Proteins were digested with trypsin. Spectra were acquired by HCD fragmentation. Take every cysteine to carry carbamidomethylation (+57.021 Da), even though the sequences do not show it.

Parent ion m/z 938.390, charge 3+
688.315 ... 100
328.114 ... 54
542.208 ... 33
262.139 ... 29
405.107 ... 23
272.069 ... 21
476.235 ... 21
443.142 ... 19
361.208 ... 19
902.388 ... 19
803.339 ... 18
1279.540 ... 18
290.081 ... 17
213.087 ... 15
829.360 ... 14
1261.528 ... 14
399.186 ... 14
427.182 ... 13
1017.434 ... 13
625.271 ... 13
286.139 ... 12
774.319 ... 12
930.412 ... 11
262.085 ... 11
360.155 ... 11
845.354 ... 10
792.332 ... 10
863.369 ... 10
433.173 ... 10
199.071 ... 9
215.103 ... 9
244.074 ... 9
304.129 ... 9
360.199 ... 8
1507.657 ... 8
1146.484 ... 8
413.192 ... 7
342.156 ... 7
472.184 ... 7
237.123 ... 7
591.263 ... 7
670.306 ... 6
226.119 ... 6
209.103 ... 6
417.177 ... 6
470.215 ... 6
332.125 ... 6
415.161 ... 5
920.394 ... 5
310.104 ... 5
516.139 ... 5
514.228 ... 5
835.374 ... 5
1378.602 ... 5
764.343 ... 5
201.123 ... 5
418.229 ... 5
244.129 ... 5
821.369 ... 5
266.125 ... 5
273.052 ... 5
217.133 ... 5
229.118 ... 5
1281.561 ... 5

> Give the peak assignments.
262.139 -> y2; 361.208 -> y3; 476.235 -> y4; 591.263 -> y5; 688.315 -> y6; 803.339 -> y7; 1146.484 -> y10; 792.332 -> b7; 863.369 -> b8; 920.394 -> b9; 1017.434 -> b10; 1279.540 -> b12; 1378.602 -> b13; 1507.657 -> b14; 244.129 -> y2-H2O; 670.306 -> y6-H2O; 332.125 -> b3-H2O; 433.173 -> b4-H2O; 774.319 -> b7-H2O; 845.354 -> b8-H2O; 902.388 -> b9-H2O; 1261.528 -> b12-H2O; 835.374 -> a8; 201.123 -> int VE-CO; 209.103 -> int HA; 213.087 -> int DP; 215.103 -> int DV; 226.119 -> int AGP; 229.118 -> int VE; 262.085 -> int EC-CO; 266.125 -> int HAG; 272.069 -> int EC-H2O; 290.081 -> int EC; 328.114 -> int DPD; 342.156 -> int GFH; 360.155 -> int PFD; 405.107 -> int CED; 413.192 -> int GFHA; 417.177 -> int GPFD; 427.182 -> int DVDP; 443.142 -> int DPDD; 542.208 -> int PDDVD

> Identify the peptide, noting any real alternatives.
EGYTGFHAGPFDVECEDVDPDDVDK
Match confidence: confident
Other candidates: none